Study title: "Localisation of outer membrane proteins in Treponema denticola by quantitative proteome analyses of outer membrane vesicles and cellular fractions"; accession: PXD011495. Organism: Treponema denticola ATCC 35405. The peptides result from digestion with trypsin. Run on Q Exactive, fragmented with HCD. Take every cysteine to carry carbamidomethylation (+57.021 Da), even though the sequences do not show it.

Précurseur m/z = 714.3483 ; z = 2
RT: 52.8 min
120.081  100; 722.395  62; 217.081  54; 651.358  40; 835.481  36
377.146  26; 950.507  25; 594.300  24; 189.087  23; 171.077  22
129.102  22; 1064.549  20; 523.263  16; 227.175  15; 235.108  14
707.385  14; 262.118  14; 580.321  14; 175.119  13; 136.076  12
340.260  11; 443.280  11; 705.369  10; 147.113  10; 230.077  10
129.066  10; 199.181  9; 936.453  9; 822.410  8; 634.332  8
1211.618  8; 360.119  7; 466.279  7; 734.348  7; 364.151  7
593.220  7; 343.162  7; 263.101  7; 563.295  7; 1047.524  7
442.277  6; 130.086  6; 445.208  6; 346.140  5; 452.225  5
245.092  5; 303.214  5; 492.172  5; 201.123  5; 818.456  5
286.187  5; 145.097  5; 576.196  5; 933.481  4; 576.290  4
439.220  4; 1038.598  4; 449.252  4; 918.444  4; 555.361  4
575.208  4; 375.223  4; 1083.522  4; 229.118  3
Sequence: TDFNDLAANYRK
Reliability: 0.99
Modifications: none; Molecular formula: C62H94N18O21; Precursor mass error: -1.4 ppm; Protein's organism: Treponema denticola; Neutral mass: 1426.682 Da; Termini: one end was not made by the enzyme; Order not fixed by the main ion series: T1-D2
Matched peaks: {"120.081": "immonium F", "129.102": "y1-H2O", "130.086": "y1-NH3", "136.076": "immonium Y", "147.113": "y1", "189.087": "a2", "201.123": "internal-DL-CO", "217.081": "b2", "229.118": "internal-DL", "230.077": "internal-ND", "235.108": "internal-DF-CO", "262.118": "internal-FN", "263.101": "internal-DF", "286.187": "y2-NH3", "303.214": "y2", "343.162": "internal-NDL", "346.140": "b3-H2O", "364.151": "b3", "377.146": "internal-DFN", "449.252": "y3-NH3", "466.279": "y3", "492.172": "internal-DFND", "563.295": "y4-NH3", "575.208": "b5-H2O", "576.196": "b5-NH3", "580.321": "y4", "593.220": "b5", "634.332": "y5-NH3", "651.358": "y5", "705.369": "y6-NH3", "722.395": "y6", "818.456": "y7-NH3", "835.481": "y7", "933.481": "y8-NH3", "950.507": "y8", "1047.524": "y9-NH3", "1064.549": "y9", "1211.618": "y10"}